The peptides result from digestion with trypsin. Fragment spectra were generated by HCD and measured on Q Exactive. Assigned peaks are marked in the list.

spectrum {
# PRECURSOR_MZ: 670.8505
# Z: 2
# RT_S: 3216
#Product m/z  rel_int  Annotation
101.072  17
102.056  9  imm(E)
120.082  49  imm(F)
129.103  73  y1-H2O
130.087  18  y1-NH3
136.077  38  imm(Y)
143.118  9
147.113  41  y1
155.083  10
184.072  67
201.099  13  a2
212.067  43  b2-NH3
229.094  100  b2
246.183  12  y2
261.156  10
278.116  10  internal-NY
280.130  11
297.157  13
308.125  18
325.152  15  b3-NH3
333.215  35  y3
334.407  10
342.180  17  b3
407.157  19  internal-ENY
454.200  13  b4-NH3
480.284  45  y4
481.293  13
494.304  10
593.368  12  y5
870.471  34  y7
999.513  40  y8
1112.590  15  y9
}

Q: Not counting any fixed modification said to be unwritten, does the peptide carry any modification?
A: No.

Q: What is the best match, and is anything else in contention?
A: NNLENYIFSVK - secure